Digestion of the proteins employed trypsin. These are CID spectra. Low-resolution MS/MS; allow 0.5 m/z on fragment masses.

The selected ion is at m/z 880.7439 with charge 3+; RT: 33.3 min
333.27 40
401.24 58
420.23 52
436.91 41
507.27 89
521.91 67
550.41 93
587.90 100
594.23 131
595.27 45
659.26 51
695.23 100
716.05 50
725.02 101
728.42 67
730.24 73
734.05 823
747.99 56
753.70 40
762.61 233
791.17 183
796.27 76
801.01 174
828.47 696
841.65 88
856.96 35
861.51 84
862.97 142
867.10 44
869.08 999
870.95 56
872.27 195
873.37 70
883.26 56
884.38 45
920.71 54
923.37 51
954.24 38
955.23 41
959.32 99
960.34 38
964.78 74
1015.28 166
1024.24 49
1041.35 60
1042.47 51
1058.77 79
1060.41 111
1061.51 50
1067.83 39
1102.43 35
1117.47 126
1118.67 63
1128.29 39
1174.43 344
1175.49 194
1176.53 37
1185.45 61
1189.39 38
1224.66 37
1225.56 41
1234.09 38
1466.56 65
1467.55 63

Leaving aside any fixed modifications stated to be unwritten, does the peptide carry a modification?
Yes. Modification entry: a TMT 6/10/11-plex tag on the N-terminus.

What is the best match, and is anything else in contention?
1. [TMT6plex]-NEGEAAASTGGPPSGSSASTTSSSSAR [99%]

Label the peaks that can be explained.
y16 2+ 734.05, b11 1174.43, y17 2+ 762.61, b7 872.27, b11 isotope 1175.49, y18 2+ or b16-H2O 2+ 791.17, y6 594.23, b10 1117.47, b9 1060.41, y16-H2O 2+ 725.02, y7 695.23, b11 2+ 587.90, b8 959.32, y5 507.27, y19 2+ 841.65, y8 796.27, b5 730.24, b7 isotope 873.37, b14 2+ 728.42, y16 1466.56, b10 isotope 1118.67, y16 isotope 1467.55, y13 1185.45, y11 1041.35, y9 883.26, y4 420.23, b4 659.26, b9 isotope 1061.51, y6 isotope 595.27, y12 1128.29, y10 954.24, b8 isotope 960.34

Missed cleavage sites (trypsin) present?
Zero missed sites.

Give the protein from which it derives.
Cyclin-dependent kinase 5 activator 2 (Cdk5r2, O35926), residues 327 to 353.

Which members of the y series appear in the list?
y4, y5, y6, y7, y8, y9, y10, y11, y12, y13, y16, y17 and y19.